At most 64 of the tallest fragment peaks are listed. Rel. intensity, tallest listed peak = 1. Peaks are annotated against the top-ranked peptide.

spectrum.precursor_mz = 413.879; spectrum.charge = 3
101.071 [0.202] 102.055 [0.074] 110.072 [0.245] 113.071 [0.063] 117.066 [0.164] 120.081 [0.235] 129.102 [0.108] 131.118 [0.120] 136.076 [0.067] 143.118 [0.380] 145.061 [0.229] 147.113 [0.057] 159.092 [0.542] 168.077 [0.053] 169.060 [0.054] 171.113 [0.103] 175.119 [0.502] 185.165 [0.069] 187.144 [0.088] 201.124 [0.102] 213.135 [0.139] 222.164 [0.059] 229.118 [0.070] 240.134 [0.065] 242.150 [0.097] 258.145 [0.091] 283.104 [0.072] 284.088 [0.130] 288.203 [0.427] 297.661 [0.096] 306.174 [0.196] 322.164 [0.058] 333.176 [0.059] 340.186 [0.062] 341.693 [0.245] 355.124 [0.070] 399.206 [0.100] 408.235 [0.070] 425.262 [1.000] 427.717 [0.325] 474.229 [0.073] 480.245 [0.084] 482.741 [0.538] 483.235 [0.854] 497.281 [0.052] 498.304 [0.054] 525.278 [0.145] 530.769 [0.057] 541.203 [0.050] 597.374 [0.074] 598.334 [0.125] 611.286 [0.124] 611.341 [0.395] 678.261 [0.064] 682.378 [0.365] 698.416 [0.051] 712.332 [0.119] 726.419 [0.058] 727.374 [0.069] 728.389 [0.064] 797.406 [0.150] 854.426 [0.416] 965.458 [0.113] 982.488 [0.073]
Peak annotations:
y(1) +R	175.12
y(2) +L	288.20
y(3) +H	425.26
y(3)²⁺	213.14
y(4) +W	611.34
y(4)²⁺	306.17
y(5) +A	682.38
y(5)²⁺	341.69
y(6) +D	797.41
y(6)²⁺	399.21
y(7) +G	854.43
y(7)²⁺	427.72
y(8) +Q	982.49
b(2) +SG	145.06
b(3) +L	258.15
y(3)-NH3	408.24
y(4)-NH3²⁺	297.66
y(5)-NH3²⁺	333.18
y(8)-NH3	965.46
y(8)-H2O²⁺	482.74
y(8)-NH3²⁺	483.24
b(3)-H2O	240.13
a(2)	117.07
internal-GL-CO	143.12
internal-GL	171.11
internal-LQ	242.15
immonium Q	101.07
immonium H	110.07
immonium W	159.09
Top hit: SGLQGDAWHLR (0.99)
Mods: none; Elemental formula: C54H82N18O16; Calculated monoisotopic mass: 1238.6156 Da; Share of listed intensity explained: 74%; Bonds covered: 9 of 10; Taxon: Homo sapiens; Residues the ladder does not order: S1-G2

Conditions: This sample is of Homo sapiens origin. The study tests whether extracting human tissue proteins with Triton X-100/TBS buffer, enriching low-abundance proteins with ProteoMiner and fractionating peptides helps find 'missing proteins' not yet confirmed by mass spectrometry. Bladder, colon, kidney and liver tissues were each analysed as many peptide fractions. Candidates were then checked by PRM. Digestion: trypsin. For these spectra the fragmentation method was HCD.